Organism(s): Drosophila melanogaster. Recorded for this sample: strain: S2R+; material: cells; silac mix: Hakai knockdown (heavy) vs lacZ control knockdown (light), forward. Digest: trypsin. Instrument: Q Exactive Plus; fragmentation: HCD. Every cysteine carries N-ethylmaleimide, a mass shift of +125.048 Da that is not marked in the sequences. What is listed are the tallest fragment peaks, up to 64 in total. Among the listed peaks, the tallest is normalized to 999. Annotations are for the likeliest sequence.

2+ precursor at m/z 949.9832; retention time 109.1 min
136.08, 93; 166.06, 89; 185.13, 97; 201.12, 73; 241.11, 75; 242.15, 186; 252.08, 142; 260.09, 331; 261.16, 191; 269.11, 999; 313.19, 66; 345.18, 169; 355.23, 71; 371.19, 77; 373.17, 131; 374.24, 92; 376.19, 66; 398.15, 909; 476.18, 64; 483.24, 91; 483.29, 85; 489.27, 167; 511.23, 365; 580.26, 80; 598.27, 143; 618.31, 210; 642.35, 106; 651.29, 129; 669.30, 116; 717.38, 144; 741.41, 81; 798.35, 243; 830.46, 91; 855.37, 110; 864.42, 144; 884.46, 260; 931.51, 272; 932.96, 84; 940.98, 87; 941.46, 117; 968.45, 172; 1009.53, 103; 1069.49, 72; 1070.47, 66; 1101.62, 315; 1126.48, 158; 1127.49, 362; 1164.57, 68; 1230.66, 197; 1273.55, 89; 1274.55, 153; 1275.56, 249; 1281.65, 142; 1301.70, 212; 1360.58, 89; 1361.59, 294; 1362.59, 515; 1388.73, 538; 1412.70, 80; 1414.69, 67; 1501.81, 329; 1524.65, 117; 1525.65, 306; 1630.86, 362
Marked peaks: 201.12 internal IS | 241.11 a2 | 261.16 y2 | 269.11 b2 | 371.19 internal AEGI | 374.24 y3 | 398.15 b3 | 483.24 a4 | 489.27 y4 | 511.23 b4 | 580.26 b5-H2O | 598.27 b5 | 618.31 y5 | 642.35 y12-H2O(2+) | 651.29 b6-H2O | 669.30 b6 | 717.38 y6 | 798.35 b7 | 830.46 y7 | 855.37 b8 | 884.46 y16(2+) | 931.51 y8 | 940.98 p-H2O(2+) | 941.46 p-NH3(2+) | 968.45 b9 | 1101.62 y10 | 1164.57 b11-H2O | 1230.66 y11 | 1281.65 b12 | 1301.70 y12 | 1388.73 y13 | 1501.81 y14 | 1630.86 y15
Best match: MHEISAEGITLVEDINK [very high]
Formula: C81H135N21O29S; Precursor error: +3.3 ppm; Cleavages seen: 15 of 16; From protein: Protein ROP (Rop, Q07327); Order not shown by the fragments: N16-K17